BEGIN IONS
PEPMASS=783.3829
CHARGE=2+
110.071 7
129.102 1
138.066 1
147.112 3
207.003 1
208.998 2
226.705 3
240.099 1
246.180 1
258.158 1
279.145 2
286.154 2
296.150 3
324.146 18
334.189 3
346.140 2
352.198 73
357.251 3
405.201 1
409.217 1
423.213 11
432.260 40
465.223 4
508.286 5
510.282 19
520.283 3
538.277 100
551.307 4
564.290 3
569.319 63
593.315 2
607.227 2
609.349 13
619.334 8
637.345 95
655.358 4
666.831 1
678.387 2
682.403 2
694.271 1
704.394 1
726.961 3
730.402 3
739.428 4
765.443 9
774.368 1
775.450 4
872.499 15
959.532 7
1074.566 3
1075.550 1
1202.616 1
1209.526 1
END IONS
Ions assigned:
  872.499 y8
  110.071 imm(H)
  959.532 y9
  775.450 y7
  147.112 y1
  1074.566 y10
  357.251 y3
  607.227 b5
  346.140 b3-H2O
  678.387 y6
  774.368 p-H2O++
  1209.526 b11
  694.271 b6
  1202.616 y11
  129.102 y1-H2O
Call: FSEQDSPPPSHPLK
Match confidence: 90%
Other candidates: nothing close
Formula: C70H104N18O23 | Mass error: -0.6 ppm | Matched intensity: 9% | Cleavages seen: 8 of 13 | Protein: Ubiquitin carboxyl-terminal hydrolase 20 (USP20, Q9Y2K6) | Protein's organism: Homo sapiens | Measured neutral mass: 1564.751 Da | Order not fixed by the main ion series: F1-E3, P9-H11, P12-L13

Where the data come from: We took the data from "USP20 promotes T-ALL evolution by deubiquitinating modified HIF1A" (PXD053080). Species: Homo sapiens. The enzyme used for digestion was trypsin. Acquisition was done on Orbitrap Exploris 480. Multiply charged fragments may be listed at their singly charged m/z, since the data were charge-deconvoluted.